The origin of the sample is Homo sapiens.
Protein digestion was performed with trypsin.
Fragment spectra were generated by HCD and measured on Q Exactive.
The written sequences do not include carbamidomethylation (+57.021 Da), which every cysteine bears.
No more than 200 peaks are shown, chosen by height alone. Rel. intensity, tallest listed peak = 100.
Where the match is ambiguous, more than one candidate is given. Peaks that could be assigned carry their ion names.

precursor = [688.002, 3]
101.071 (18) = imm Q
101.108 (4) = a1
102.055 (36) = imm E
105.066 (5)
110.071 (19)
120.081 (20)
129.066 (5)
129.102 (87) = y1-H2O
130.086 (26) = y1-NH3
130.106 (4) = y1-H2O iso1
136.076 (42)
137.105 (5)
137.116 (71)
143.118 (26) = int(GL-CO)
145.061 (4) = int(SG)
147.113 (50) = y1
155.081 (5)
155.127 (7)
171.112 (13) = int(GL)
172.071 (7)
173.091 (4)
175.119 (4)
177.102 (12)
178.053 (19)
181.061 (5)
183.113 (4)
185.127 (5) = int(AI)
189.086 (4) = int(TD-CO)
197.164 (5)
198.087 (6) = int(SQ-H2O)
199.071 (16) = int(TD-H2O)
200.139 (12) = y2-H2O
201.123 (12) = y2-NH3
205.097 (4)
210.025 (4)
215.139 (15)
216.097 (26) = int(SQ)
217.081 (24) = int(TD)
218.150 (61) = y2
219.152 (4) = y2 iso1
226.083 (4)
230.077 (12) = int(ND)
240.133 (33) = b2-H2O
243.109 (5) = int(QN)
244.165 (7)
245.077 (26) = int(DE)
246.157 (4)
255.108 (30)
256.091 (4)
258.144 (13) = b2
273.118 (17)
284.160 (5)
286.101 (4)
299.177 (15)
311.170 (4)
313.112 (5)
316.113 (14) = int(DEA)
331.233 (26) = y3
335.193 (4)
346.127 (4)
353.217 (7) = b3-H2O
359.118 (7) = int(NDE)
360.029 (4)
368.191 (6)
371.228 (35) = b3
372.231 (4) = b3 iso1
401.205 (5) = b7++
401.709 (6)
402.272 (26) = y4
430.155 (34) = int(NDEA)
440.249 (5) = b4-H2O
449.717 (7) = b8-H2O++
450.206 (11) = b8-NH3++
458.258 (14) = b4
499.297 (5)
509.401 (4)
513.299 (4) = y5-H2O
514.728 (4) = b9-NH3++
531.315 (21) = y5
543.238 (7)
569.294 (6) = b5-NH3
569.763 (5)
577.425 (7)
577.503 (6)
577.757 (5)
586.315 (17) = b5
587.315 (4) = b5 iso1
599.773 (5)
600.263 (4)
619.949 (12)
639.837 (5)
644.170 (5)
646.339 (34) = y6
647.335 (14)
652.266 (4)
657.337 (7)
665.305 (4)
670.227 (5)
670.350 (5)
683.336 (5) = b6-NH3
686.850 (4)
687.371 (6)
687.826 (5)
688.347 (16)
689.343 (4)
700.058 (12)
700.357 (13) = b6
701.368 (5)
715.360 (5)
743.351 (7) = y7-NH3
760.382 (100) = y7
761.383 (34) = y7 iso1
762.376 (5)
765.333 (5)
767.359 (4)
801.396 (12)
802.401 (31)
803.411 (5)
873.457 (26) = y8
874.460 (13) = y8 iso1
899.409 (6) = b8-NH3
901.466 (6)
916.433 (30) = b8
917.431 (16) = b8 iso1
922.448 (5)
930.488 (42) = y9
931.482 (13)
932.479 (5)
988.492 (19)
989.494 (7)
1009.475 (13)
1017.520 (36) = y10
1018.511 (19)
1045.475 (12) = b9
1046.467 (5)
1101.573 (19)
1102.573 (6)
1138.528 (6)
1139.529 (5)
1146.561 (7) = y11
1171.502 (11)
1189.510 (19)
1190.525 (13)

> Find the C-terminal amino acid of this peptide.
The residue is lysine (K).

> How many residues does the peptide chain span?
It has 19 residues.

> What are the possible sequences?
KELSQNTDESGLNDEAIAK (0.99)

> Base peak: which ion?
Ion: y7. m/z: 760.382. Corresponds to the last 7 residues (NDEAIAK), charge 1+.

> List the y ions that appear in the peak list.
y1, y2, y3, y4, y5, y6, y7, y8, y9, y10 and y11.